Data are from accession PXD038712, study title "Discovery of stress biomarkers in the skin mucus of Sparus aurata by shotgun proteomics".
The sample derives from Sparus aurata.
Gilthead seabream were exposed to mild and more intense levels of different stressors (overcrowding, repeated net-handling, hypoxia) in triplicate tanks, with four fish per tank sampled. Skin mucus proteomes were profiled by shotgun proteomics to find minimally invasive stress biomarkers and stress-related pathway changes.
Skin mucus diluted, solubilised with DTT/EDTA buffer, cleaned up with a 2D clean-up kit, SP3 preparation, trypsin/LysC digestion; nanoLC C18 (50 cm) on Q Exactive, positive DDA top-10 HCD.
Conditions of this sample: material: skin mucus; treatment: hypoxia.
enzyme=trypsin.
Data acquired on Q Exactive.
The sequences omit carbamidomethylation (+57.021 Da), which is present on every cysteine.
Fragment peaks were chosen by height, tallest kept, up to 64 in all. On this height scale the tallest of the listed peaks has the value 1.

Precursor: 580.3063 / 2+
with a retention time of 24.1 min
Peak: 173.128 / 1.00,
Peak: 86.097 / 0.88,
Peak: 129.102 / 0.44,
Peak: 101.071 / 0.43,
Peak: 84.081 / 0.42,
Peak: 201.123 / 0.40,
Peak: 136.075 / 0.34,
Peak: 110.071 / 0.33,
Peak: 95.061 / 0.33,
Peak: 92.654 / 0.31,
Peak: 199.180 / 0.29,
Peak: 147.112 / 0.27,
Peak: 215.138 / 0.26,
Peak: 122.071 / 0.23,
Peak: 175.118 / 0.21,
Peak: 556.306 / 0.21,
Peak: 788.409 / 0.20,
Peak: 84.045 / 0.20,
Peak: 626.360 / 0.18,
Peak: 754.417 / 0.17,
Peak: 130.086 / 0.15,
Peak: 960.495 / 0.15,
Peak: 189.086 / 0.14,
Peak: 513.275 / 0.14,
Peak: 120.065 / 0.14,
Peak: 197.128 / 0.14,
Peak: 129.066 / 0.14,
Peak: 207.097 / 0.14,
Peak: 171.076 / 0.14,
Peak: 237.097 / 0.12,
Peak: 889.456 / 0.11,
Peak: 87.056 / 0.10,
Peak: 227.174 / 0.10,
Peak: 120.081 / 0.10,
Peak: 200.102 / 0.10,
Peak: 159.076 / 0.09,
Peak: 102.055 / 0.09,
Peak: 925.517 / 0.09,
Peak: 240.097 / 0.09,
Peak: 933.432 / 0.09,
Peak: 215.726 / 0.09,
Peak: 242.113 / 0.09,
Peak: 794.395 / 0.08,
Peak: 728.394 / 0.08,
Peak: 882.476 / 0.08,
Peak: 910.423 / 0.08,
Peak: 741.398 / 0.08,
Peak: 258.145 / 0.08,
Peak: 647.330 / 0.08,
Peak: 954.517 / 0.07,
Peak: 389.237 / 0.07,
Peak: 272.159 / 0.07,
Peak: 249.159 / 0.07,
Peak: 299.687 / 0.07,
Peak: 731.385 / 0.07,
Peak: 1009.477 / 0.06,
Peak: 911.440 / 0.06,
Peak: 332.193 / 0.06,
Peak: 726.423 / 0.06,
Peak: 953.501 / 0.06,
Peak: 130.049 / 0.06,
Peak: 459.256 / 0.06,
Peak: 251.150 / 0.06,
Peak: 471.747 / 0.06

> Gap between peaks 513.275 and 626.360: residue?
It works out to 113.085, which fits leucine or isoleucine (L/I) (residue mass 113.084).

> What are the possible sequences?
LRDQLQQAST
Assignment confidence: firm, 99%
Other candidates: none found

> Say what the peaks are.
m/z 86.10: imm. L/I
m/z 101.07: imm. Q
m/z 84.05: imm. Q-NH3
m/z 626.36: b5
m/z 754.42: b6
m/z 189.09: y2-H2O
m/z 513.28: b4
m/z 120.07: y1
m/z 207.10: y2
m/z 102.06: y1-H2O
m/z 882.48: b7
m/z 647.33: y6
m/z 726.42: a6

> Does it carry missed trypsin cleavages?
Cleavage did not occur after R2; the total is 1.